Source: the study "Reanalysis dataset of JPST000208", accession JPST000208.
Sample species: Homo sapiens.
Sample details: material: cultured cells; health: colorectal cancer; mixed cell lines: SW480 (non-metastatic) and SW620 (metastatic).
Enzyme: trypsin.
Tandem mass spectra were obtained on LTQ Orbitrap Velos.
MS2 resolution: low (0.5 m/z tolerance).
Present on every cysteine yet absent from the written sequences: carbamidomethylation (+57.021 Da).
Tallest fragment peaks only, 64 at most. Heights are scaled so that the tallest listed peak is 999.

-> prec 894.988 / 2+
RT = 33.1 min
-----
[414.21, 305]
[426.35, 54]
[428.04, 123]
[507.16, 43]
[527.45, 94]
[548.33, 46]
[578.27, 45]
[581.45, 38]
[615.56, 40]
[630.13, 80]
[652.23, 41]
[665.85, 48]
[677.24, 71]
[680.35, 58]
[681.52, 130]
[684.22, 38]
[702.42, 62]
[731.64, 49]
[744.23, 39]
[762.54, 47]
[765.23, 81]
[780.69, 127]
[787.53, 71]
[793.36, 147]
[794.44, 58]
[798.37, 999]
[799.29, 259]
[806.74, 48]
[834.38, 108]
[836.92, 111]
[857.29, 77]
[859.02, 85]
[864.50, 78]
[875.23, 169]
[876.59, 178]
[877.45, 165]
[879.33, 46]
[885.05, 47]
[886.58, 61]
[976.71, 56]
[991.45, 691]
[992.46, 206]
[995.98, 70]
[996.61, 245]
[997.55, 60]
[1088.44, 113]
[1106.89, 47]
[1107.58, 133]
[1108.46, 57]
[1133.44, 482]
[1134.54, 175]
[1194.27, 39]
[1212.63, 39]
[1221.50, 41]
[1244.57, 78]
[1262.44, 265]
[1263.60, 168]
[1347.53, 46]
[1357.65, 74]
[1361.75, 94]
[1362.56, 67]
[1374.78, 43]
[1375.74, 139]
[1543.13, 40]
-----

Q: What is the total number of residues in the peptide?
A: 17 residues in total.

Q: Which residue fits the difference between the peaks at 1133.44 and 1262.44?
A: Subtraction gives 129.00, which matches the residue mass of glutamate (E) (129.04).

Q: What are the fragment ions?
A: 414.21 = y4+ | 630.13 = y6+ | 798.37 = y8+ | 996.61 = y10+ | 1133.44 = y11+ | 1262.44 = y12+ | 1361.75 = y13+ | 681.52 = y13++ | 787.53 = y15++ | 428.04 = b4+ | 527.45 = b5+ | 793.36 = b7+ | 991.45 = b9+ | 1088.44 = b10+ | 1375.74 = b13+ | 684.22 = y7-NH3+ | 879.33 = y9-H2O+ | 1244.57 = y12-H2O+ | 1357.65 = b13-H2O+ | 765.23 = a7+ | 864.50 = a8+ | 794.44 = b7+ 13C | 799.29 = y8+ 13C | 992.46 = b9+ 13C | 997.55 = y10+ 13C | 1134.54 = y11+ 13C | 1263.60 = y12+ 13C | 1362.56 = y13+ 13C

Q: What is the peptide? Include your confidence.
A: SQVLVEHVVPASEPAAR, probability 99%

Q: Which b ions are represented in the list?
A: b4, b5, b7, b9, b10 and b13.

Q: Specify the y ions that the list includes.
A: y4, y6, y8, y10, y11, y12, y13 and y15.

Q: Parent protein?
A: Protein naked cuticle homolog 2 (NKD2, Q969F2), residues 299 to 315.

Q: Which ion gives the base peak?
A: mz=798.37; ion=y8+; description=the last 8 residues (PASEPAAR), charge 1+